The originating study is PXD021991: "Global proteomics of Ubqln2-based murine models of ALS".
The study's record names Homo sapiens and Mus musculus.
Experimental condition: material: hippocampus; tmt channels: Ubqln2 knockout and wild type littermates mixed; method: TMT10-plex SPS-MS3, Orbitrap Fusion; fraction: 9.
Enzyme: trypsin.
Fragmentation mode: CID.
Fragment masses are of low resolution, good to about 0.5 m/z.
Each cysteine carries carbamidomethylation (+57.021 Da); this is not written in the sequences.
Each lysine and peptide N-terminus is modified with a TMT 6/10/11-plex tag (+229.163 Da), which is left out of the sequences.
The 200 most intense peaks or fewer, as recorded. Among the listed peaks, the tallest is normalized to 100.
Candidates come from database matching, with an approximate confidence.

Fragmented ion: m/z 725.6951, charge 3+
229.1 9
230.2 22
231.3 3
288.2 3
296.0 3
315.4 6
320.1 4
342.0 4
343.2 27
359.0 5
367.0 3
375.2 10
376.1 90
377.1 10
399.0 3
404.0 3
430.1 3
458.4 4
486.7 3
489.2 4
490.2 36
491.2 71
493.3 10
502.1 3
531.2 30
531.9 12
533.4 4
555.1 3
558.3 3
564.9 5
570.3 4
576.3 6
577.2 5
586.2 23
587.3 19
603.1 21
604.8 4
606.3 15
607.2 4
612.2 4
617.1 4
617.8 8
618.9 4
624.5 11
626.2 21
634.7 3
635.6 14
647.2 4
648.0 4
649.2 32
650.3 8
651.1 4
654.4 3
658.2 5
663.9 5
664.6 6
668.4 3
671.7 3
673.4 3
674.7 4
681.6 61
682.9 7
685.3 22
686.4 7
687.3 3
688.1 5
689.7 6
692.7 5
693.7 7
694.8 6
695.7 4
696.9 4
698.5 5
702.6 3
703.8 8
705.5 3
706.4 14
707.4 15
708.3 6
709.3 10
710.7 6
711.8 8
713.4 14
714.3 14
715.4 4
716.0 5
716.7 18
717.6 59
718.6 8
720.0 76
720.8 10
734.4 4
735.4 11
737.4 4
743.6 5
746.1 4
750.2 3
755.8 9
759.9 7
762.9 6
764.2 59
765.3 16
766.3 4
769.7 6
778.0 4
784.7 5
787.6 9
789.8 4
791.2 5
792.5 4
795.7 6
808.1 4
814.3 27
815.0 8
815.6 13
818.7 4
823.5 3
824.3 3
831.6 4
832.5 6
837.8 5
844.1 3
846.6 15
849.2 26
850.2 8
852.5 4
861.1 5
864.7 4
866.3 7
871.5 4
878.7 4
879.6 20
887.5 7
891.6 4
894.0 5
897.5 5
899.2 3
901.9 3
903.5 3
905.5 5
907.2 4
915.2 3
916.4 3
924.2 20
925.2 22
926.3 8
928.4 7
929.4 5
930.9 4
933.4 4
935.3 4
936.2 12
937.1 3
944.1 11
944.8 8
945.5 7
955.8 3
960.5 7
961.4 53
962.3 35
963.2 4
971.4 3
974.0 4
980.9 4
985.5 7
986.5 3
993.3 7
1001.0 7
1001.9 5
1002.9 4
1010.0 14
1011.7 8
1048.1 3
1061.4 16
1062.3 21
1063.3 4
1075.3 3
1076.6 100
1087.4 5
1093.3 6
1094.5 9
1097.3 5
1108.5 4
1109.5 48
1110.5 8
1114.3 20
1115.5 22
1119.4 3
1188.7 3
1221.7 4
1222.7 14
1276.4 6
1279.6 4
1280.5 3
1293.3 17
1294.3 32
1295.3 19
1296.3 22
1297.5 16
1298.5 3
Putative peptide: GVAEVENGEHCDFTILR
Confidence: confident
Modified residues: only the fixed ones | Explained intensity: 18% | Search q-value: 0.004 | Neutral mass: 2174.063 Da
Fragment annotation:
mz,ion
649.2,y5
924.2,y7
1061.4,y8
531.2,y8++
681.6,y11++
586.2,b4
685.3,b5
814.3,b6
928.4,b7
493.3,b8++
1114.3,b9
626.2,b10++
706.4,b11++
764.2,y6 or b12++
650.3,y5 isotope
686.4,b5 isotope
929.4,b7 isotope